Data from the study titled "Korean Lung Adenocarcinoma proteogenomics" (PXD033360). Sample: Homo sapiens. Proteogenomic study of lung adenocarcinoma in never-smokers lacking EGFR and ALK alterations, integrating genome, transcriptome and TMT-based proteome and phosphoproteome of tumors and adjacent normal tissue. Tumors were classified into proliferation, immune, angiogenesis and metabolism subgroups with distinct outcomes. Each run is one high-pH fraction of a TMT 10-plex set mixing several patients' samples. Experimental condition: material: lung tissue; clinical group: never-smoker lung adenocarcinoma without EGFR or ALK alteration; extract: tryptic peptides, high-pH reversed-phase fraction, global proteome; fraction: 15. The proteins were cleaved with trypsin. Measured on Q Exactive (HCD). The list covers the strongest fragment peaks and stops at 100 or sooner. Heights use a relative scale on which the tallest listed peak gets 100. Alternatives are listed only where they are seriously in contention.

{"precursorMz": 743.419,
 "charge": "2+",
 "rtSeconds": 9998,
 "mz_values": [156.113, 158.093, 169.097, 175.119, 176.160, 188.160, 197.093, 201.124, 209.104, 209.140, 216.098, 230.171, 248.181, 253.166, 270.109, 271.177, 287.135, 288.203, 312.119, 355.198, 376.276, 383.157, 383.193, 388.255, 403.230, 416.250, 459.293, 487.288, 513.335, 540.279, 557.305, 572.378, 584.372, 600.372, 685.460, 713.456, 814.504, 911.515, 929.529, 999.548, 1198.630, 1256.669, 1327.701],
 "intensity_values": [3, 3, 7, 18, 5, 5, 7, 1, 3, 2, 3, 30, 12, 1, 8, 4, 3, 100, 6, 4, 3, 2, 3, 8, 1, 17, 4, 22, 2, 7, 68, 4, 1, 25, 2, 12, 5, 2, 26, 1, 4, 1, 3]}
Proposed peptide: (+229.16)-WALLTDPGDIR
Reliability: high, 99%
Mods: a TMT 6/10/11-plex tag on the N-terminus | Calculated monoisotopic mass: 1484.8190 Da | Taxon: Homo sapiens | Measured neutral mass: 1484.823 Da
Peak annotations: 175.119 [y1+] | 288.203 [y2+] | 403.230 [y3+] | 557.305 [y5+] | 999.548 [y9+] | 416.250 [b1+] | 487.288 [b2+] | 600.372 [b3+] | 713.456 [b4+] | 814.504 [b5+] | 929.529 [b6+] | 1198.630 [b9+] | 158.093 [y1-NH3+] | 271.177 [y2-NH3+] | 540.279 [y5-NH3+] | 911.515 [b6-H2O+] | 388.255 [a1+] | 459.293 [a2+] | 572.378 [a3+] | 685.460 [a4+] | 270.109 [int. DPG] | 383.193 [int. PGDI] | 230.171 [intact tag]